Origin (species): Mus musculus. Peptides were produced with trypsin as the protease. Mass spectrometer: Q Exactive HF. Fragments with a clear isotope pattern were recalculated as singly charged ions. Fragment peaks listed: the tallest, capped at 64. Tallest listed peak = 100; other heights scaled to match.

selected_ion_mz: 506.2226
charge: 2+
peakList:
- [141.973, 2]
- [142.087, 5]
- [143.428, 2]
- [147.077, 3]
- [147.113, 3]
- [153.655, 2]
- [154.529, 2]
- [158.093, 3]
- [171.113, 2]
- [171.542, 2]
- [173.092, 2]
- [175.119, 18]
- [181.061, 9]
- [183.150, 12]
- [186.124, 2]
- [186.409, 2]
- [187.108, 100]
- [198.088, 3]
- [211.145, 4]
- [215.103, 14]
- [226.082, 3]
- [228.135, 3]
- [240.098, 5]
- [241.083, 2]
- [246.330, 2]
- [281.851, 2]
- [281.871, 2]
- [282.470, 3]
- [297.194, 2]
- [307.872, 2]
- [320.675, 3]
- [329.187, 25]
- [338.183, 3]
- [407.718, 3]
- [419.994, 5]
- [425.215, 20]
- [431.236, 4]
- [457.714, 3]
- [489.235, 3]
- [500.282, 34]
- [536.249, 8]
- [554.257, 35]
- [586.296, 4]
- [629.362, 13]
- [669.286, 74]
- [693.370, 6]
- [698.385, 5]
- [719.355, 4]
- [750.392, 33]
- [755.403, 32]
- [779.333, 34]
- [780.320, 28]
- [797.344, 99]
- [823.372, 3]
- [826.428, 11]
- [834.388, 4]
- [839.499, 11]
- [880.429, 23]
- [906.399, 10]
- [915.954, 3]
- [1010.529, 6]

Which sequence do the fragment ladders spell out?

The precursor ion (m/z 506.2226, charge 2+) has a neutral mass of 1010.431 Da.

y series read C-terminus first; origin at water plus a proton (19.018):
y1 175.119: +156.101 = R
y2 338.183: +163.064 = Y
y3 425.215: +87.032 = S
y4 554.257: +129.042 = E
y5 669.286: +115.029 = D
y6 797.344: +128.058 = Q
Final y -> MH+: 214.09 = perhaps D + V (order unknown)

What the steps support is <gap 214.09>QDESYR; they leave the rest open.

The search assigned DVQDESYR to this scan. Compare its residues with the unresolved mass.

214.09 Da is DV, whose residues add up to 214.095.
The whole peptide comes to 1010.431 Da, against 1010.431 measured.

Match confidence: 0.99
Fragment ions:
175.119 y1
338.183 y2
425.215 y3
554.257 y4
669.286 y5
797.344 y6
215.103 b2
158.093 y1-NH3
536.249 y4-H2O
779.333 y6-H2O
780.320 y6-NH3
187.108 a2
228.135 int. VQ